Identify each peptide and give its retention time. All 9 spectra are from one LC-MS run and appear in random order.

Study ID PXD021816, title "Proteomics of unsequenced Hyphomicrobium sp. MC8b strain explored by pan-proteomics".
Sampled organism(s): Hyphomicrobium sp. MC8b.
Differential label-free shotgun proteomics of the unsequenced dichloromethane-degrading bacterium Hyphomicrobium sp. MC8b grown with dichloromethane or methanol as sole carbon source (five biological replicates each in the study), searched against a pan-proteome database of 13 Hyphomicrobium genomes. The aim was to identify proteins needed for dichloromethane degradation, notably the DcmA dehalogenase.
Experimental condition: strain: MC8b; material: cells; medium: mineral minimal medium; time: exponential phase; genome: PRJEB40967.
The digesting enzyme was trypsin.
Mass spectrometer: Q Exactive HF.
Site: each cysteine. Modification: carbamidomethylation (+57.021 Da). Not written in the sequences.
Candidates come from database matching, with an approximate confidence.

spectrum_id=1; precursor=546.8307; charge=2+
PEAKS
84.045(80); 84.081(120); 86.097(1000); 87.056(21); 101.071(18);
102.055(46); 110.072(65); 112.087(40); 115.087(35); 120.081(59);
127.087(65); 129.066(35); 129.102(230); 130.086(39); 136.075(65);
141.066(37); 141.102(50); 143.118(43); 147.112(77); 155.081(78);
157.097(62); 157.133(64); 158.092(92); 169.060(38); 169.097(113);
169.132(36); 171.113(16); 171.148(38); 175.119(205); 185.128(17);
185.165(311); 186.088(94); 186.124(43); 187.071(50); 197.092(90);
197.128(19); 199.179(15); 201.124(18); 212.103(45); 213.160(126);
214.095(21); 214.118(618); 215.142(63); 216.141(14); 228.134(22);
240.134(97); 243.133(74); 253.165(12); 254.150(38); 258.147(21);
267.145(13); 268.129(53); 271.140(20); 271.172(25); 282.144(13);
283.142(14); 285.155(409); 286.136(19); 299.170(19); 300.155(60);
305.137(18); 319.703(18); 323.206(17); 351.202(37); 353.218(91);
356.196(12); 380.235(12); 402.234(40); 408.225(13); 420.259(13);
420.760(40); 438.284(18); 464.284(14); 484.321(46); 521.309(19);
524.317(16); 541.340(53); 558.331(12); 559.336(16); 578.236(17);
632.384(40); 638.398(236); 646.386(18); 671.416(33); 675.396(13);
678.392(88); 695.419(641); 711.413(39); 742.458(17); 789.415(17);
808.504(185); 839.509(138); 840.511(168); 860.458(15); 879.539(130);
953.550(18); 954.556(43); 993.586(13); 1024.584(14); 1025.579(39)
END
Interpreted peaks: 86.097 (imm(L/I)) | 87.056 (imm(N)) | 112.087 (imm(R-NH3)) | 127.087 (internal-GP-CO) | 143.118 (internal-IG-CO) | 155.081 (internal-GP) | 157.133 (internal-AI-CO) | 158.092 (y(1)-NH3) | 169.132 (internal-PV-CO) | 171.113 (internal-IG) | 175.119 (y(1)) | 185.128 (internal-AI) | 185.165 (internal-VL-CO) | 186.088 (internal-NA) | 186.124 (a(2)) | 197.092 (b(2)-NH3) | 197.128 (internal-PV) | 212.103 (internal-GPG) | 213.160 (internal-VL) | 214.118 (b(2)) | 254.150 (internal-GPV) | 267.145 (b(3)-H2O) | 268.129 (b(3)-NH3) | 285.155 (b(3)) | 299.170 (internal-NAI) | 319.703 (y(6)++) | 351.202 (internal-PGPV) | 464.284 (internal-PGPVL) | 484.321 (y(4)) | 524.317 (y(5)-NH3) | 541.340 (y(5)) | 638.398 (y(6)) | 678.392 (y(7)-NH3) | 695.419 (y(7)) | 808.504 (y(8)) | 879.539 (y(9)) | 993.586 (y(10))
Best candidate: VNAIGPGPVLR
Assignment confidence: near certain
Elution time: 45.4 minutes

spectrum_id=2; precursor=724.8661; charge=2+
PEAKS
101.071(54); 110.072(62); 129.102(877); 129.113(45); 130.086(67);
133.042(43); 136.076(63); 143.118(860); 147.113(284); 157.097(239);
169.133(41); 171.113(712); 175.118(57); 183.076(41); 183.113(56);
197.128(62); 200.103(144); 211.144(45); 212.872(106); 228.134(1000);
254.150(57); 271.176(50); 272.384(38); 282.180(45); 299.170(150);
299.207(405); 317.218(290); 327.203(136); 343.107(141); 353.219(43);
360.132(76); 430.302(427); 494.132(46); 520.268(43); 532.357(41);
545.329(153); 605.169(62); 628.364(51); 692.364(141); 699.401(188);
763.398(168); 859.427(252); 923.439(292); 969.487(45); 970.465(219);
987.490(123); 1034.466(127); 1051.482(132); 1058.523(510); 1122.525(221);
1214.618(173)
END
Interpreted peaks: 101.071 (imm(Q)) | 129.102 (y(1)-H2O) | 130.086 (y(1)-NH3) | 133.042 (imm(C(cam))) | 143.118 (a(2)) | 147.113 (y(1)) | 157.097 (internal-VG) | 171.113 (b(2)) | 200.103 (internal-AQ) | 228.134 (b(3)) | 299.170 (internal-VAQ) | 299.207 (y(3)-H2O) | 317.218 (y(3)) | 327.203 (b(4)) | 360.132 (internal-AQC) | 430.302 (y(4)) | 545.329 (y(5)) | 628.364 (y(6)-CH4SO) | 692.364 (y(6)) | 699.401 (y(7)-CH4SO) | 763.398 (y(7)) | 923.439 (y(8)) | 987.490 (y(9)-CH4SO) | 1034.466 (y(9)-NH3) | 1051.482 (y(9)) | 1058.523 (y(10)-CH4SO) | 1122.525 (y(10)) | 1214.618 (y(12)-CH4SO)
Best candidate: AVGVAQCAM[Oxidation]DLGLK
Assignment confidence: near certain
Elution time: 55.2 minutes

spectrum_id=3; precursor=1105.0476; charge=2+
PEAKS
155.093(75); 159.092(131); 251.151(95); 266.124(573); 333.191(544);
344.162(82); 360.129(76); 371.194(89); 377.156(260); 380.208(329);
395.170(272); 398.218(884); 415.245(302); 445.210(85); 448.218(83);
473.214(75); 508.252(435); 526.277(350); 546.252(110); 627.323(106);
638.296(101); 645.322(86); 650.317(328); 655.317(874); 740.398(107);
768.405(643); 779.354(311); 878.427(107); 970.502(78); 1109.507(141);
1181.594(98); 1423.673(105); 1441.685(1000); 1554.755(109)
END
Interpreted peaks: 159.092 (imm(W)) | 251.151 (internal-LH) | 266.124 (internal-HQ) | 333.191 (y(2)) | 371.194 (internal-QEL) | 377.156 (internal-HQE-H2O) | 380.208 (b(3)-H2O) | 395.170 (internal-HQE) | 398.218 (b(3)) | 448.218 (y(3)) | 508.252 (internal-LHQE) | 526.277 (b(4)) | 627.323 (a(5)) | 638.296 (b(5)-NH3) | 650.317 (y(5)) | 655.317 (b(5)) | 768.405 (b(6)) | 779.354 (y(6)) | 878.427 (y(7)) | 1423.673 (y(12)-H2O) | 1441.685 (y(12)) | 1554.755 (y(13))
Best candidate: FLHQELPYTTTVETTDWK
Assignment confidence: near certain
Elution time: 62.8 minutes

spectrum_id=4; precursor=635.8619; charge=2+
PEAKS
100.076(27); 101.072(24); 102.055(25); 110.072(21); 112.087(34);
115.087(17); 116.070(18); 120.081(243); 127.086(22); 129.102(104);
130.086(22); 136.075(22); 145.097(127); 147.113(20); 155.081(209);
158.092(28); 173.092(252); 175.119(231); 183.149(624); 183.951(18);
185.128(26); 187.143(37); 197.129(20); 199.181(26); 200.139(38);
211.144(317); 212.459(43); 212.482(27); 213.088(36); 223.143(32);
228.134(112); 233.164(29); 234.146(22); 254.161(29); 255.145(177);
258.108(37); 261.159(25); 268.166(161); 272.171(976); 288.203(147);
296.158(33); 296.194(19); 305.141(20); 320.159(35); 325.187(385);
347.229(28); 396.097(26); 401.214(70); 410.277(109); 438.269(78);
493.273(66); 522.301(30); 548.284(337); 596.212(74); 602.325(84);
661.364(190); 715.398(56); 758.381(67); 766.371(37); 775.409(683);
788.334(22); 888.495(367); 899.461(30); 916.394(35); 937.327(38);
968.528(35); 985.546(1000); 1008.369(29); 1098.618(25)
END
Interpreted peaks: 102.055 (imm(E)) | 112.087 (imm(R-NH3)) | 120.081 (imm(F)) | 145.097 (a(2)) | 155.081 (b(2)-H2O) | 158.092 (y(1)-NH3) | 173.092 (b(2)) | 175.119 (y(1)) | 183.149 (internal-LP-CO) | 200.139 (internal-LN-CO) | 211.144 (internal-LP) | 228.134 (internal-LN) | 233.164 (internal-IF-CO) | 254.161 (y(2)-H2O) | 255.145 (y(2)-NH3) | 261.159 (internal-IF) | 268.166 (b(3)-H2O) | 272.171 (y(2)) | 325.187 (internal-PLN) | 401.214 (y(3)) | 438.269 (internal-LPLN) | 493.273 (y(8)++) | 548.284 (y(4)) | 661.364 (y(5)) | 758.381 (y(6)-NH3) | 775.409 (y(6)) | 888.495 (y(7)) | 968.528 (y(8)-NH3) | 985.546 (y(8)) | 1098.618 (y(9))
Best candidate: ATLPLNIFEPR
Assignment confidence: near certain
Elution time: 79.8 minutes

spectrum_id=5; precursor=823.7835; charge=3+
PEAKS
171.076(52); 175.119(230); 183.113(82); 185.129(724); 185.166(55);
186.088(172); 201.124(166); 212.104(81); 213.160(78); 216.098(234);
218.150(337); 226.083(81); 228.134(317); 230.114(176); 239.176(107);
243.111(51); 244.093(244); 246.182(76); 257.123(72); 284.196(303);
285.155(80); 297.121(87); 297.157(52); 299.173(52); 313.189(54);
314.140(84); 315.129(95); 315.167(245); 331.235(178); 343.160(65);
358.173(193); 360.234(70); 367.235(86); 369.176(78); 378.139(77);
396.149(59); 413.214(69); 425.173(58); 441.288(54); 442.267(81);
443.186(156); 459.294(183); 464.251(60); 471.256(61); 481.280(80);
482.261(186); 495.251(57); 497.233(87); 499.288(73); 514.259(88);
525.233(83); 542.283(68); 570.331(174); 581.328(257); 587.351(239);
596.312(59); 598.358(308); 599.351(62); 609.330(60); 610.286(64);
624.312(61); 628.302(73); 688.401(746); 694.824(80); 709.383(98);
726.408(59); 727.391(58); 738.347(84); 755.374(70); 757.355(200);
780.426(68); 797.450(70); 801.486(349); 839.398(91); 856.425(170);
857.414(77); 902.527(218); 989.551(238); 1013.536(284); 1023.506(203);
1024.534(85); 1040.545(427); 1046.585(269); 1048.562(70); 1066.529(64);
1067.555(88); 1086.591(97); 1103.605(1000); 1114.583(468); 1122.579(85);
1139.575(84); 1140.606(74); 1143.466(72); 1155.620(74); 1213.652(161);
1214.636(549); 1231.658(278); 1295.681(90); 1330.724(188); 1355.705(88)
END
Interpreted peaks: 185.129 (b(2)) | 185.166 (internal-LV-CO) | 186.088 (internal-AN) | 201.124 (y(2)-NH3) | 212.104 (internal-TQ-H2O) | 213.160 (internal-LV) | 216.098 (internal-TN) | 218.150 (y(2)) | 226.083 (internal-NE-H2O) | 228.134 (internal-VQ) | 230.114 (internal-TQ) | 244.093 (internal-NE) | 257.123 (internal-QQ) | 284.196 (b(3)) | 285.155 (internal-VQG) | 297.121 (internal-ANE-H2O) | 297.157 (internal-VTN-H2O) | 299.173 (internal-VQA) | 313.189 (internal-QLA) | 315.129 (internal-ANE) | 315.167 (internal-VTN) | 331.235 (y(3)) | 343.160 (internal-NEV) | 358.173 (internal-TQQ) | 367.235 (b(4)-H2O) | 413.214 (internal-NVQA) | 442.267 (y(4)-NH3) | 443.186 (internal-QANE) | 459.294 (y(4)) | 471.256 (internal-LTQQ) | 481.280 (b(5)-H2O) | 482.261 (b(5)-NH3) | 499.288 (b(5)) | 570.331 (y(5)-NH3) | 581.328 (b(6)-NH3) | 587.351 (y(5)) | 598.358 (b(6)) | 688.401 (y(6)) | 709.383 (b(7)-NH3) | 726.408 (b(7)) | 780.426 (b(8)-NH3) | 797.450 (b(8)) | 801.486 (y(7)) | 902.527 (y(8)) | 989.551 (y(9)) | 1023.506 (b(10)-NH3) | 1040.545 (b(10)) | 1046.585 (y(10)) | 1086.591 (y(11)-NH3) | 1103.605 (y(11)) | 1122.579 (b(11)-NH3) | 1213.652 (y(12)-H2O) | 1214.636 (y(12)-NH3) | 1231.658 (y(12)) | 1330.724 (y(13))
Best candidate: ALVTNVQANEVVQGGSTLTQQLAK
Assignment confidence: near certain
Elution time: 73.8 minutes

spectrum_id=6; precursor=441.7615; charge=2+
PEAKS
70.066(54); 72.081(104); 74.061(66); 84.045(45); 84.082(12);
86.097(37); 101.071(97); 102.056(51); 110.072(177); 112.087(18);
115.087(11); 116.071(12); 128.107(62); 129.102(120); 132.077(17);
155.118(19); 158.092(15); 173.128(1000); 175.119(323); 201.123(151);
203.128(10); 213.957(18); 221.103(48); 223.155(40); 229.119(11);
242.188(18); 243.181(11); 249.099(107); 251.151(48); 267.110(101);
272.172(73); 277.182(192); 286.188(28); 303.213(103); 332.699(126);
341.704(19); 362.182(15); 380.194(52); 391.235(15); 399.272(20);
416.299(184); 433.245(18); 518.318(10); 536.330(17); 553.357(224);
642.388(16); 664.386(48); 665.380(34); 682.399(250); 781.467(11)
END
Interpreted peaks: 84.045 (imm(E-H2O)) | 84.082 (imm(K-NH3)) | 86.097 (imm(L/I)) | 102.056 (imm(E)) | 110.072 (imm(H)) | 112.087 (imm(R-NH3)) | 158.092 (y(1)-NH3) | 173.128 (a(2)) | 175.119 (y(1)) | 201.123 (b(2)) | 223.155 (internal-HI-CO) | 242.188 (internal-IK) | 249.099 (internal-EH-H2O) | 251.151 (internal-HI) | 267.110 (internal-EH) | 277.182 (y(4)++) | 286.188 (y(2)-NH3) | 303.213 (y(2)) | 332.699 (y(5)-H2O++) | 341.704 (y(5)++) | 362.182 (internal-IEH-H2O) | 380.194 (internal-IEH) | 399.272 (y(3)-NH3) | 416.299 (y(3)) | 433.245 (precursor-NH3++) | 536.330 (y(4)-NH3) | 553.357 (y(4)) | 664.386 (y(5)-H2O) | 682.399 (y(5))
Best candidate: SIEHIKR
Assignment confidence: near certain
Elution time: 4.3 minutes

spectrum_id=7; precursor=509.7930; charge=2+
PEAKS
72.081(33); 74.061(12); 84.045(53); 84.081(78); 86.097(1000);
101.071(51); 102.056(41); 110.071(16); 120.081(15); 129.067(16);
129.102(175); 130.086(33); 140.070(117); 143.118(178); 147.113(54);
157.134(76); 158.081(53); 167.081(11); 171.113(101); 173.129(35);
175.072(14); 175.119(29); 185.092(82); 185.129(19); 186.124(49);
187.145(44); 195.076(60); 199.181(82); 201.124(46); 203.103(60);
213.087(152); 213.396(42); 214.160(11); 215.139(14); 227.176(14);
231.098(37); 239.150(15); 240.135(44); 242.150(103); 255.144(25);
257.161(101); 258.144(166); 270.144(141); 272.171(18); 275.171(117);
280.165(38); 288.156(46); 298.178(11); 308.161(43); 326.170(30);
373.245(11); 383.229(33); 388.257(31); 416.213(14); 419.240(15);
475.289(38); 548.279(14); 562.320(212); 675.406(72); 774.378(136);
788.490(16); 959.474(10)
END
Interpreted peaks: 74.061 (imm(T)) | 84.045 (imm(E-H2O)) | 84.081 (imm(K-NH3)) | 86.097 (imm(L/I)) | 101.071 (imm(Q)) | 102.056 (a(1)) | 129.102 (y(1)-H2O) | 130.086 (y(1)-NH3) | 147.113 (y(1)) | 173.129 (internal-IS-CO) | 175.072 (internal-SS) | 187.145 (internal-TL-CO) | 199.181 (internal-LI-CO) | 201.124 (internal-IS) | 203.103 (a(2)) | 213.087 (b(2)-H2O) | 215.139 (internal-TL) | 227.176 (internal-LI) | 231.098 (b(2)) | 242.150 (internal-IQ) | 257.161 (y(2)-H2O) | 258.144 (y(2)-NH3) | 270.144 (internal-ISS-H2O) | 275.171 (y(2)) | 288.156 (internal-ISS) | 326.170 (b(3)-H2O) | 388.257 (y(3)) | 416.213 (internal-SSIQ) | 475.289 (y(4)) | 562.320 (y(5)) | 675.406 (y(6)) | 788.490 (y(7))
Best candidate: ETLISSIQK
Assignment confidence: near certain
Elution time: 42.2 minutes

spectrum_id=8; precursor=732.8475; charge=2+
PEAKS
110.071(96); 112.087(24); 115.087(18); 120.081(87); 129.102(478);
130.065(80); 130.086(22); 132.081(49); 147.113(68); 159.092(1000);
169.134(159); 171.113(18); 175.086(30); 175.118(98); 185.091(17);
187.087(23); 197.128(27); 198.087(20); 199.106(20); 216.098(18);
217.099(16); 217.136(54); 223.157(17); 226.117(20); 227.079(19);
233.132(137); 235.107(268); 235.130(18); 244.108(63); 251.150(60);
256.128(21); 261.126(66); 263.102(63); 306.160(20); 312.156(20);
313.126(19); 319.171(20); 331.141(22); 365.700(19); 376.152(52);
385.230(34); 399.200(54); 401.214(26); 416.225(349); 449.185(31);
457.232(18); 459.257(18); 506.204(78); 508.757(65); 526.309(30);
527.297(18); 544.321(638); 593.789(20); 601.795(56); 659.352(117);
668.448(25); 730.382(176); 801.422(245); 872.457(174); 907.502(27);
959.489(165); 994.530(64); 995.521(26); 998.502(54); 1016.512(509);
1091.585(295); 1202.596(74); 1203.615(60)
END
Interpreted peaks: 112.087 (imm(R-NH3)) | 120.081 (imm(F)) | 159.092 (imm(W)) | 175.118 (y(1)) | 198.087 (internal-GSA-H2O) | 216.098 (internal-GSA) | 235.107 (a(2)) | 244.108 (internal-WG) | 263.102 (b(2)) | 319.171 (y(3)) | 331.141 (internal-WGS) | 365.700 (y(7)++) | 399.200 (y(4)-NH3) | 401.214 (y(8)++) | 416.225 (y(4)) | 449.185 (b(3)) | 506.204 (b(4)) | 508.757 (y(11)++) | 526.309 (y(5)-H2O) | 527.297 (y(5)-NH3) | 544.321 (y(5)) | 601.795 (y(12)++) | 659.352 (y(6)) | 730.382 (y(7)) | 801.422 (y(8)) | 872.457 (y(9)) | 959.489 (y(10)) | 998.502 (y(11)-H2O) | 1016.512 (y(11)) | 1202.596 (y(12))
Best candidate: DFWGSAAADKPGSR
Assignment confidence: near certain
Elution time: 42.2 minutes

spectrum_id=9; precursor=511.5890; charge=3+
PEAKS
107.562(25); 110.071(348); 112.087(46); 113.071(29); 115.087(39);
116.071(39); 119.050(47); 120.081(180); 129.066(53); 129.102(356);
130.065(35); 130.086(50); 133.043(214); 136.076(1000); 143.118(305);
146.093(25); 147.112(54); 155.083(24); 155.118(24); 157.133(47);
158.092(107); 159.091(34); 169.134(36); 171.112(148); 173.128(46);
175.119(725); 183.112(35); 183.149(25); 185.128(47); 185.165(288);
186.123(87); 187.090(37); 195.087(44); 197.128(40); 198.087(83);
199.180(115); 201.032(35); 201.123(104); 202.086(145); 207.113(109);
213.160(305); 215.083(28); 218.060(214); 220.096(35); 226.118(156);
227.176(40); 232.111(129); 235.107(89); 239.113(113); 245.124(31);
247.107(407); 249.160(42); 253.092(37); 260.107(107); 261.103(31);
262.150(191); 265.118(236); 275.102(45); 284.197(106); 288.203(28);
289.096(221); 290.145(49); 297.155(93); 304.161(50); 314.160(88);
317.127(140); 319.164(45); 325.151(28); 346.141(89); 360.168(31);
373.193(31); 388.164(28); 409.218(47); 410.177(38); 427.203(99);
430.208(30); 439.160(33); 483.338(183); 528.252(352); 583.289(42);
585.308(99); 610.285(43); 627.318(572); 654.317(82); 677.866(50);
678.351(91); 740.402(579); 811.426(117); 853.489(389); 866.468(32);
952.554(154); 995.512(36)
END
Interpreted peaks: 110.071 (imm(H)) | 112.087 (imm(R-NH3)) | 129.066 (internal-AG) | 133.043 (imm(C(cam))) | 136.076 (imm(Y)) | 158.092 (y(1)-NH3) | 173.128 (internal-VT-CO) | 175.119 (y(1)) | 183.112 (internal-VT-H2O) | 185.165 (internal-VI-CO) | 199.180 (internal-IL-CO) | 201.123 (internal-VT) | 207.113 (internal-YA-CO) | 213.160 (internal-VI) | 218.060 (internal-GC) | 227.176 (internal-IL) | 232.111 (internal-CV-CO) | 235.107 (internal-YA) | 239.113 (internal-TH) | 253.092 (internal-HD) | 260.107 (internal-CV) | 265.118 (a(2)) | 275.102 (b(2)-H2O) | 289.096 (internal-AGC) | 290.145 (y(2)) | 314.160 (y(5)++) | 317.127 (internal-GCV) | 346.141 (b(3)-H2O) | 388.164 (internal-AGCV) | 410.177 (y(3)-NH3) | 427.203 (y(3)) | 430.208 (internal-GCVI) | 528.252 (y(4)) | 585.308 (y(10)++) | 610.285 (y(5)-NH3) | 627.318 (y(5)) | 740.402 (y(6)) | 853.489 (y(7)) | 952.554 (y(8))
Best candidate: EYAGCVILVTHDR
Assignment confidence: near certain
Elution time: 43.9 minutes